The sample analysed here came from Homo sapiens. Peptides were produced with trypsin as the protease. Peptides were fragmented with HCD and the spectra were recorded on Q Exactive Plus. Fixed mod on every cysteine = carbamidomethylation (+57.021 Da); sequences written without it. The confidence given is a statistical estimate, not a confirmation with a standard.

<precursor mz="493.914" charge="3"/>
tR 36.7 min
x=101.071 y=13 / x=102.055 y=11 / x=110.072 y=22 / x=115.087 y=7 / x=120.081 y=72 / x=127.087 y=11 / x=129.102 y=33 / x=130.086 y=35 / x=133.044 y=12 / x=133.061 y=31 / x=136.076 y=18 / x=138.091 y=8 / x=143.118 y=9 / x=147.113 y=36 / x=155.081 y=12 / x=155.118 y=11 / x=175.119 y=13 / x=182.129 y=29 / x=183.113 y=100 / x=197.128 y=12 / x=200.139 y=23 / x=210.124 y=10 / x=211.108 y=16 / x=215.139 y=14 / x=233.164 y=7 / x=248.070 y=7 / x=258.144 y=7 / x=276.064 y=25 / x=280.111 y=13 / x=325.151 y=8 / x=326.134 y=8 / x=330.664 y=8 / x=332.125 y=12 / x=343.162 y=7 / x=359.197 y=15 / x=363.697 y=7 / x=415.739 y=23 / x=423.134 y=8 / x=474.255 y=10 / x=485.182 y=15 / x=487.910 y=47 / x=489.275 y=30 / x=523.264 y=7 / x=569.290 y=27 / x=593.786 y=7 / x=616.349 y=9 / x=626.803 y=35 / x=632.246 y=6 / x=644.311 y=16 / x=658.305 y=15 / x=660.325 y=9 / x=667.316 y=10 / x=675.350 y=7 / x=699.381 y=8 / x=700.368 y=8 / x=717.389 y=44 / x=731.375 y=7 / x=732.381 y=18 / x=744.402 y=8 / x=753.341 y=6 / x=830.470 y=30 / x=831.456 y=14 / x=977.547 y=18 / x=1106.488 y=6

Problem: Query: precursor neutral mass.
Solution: M = (m/z − 1.00728) × 3 = 1478.720 Da.

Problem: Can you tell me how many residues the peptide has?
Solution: It contains 12 residues.

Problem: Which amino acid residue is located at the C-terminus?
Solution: Lysine, K.

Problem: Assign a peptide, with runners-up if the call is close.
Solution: QVDCFLSRPTEK (confidence 99%)

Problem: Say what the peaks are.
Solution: {"101.071": "a1", "102.055": "E immonium", "120.081": "F immonium", "129.102": "y1-18", "130.086": "y1-17", "133.044": "C(cam) immonium", "147.113": "y1", "200.139": "a2", "210.124": "b2-18", "211.108": "b2-17", "248.070": "internal DC-28", "258.144": "y2-18", "276.064": "internal DC", "325.151": "b3-18", "326.134": "b3-17", "343.162": "b3", "359.197": "y6(2+)", "415.739": "y7(2+)", "423.134": "internal DCF", "474.255": "y4", "485.182": "b4-18", "487.910": "p-18(3+)", "489.275": "y8(2+)", "569.290": "y9(2+)", "593.786": "b10-18(2+)", "626.803": "y10(2+)", "632.246": "b5-18", "658.305": "b11-18(2+)", "667.316": "b11(2+)", "699.381": "y6-18", "700.368": "y6-17", "717.389": "y6", "830.470": "y7", "977.547": "y8"}

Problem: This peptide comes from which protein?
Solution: Gap junction alpha-1 protein (GJA1, P17302), residues 195 to 206.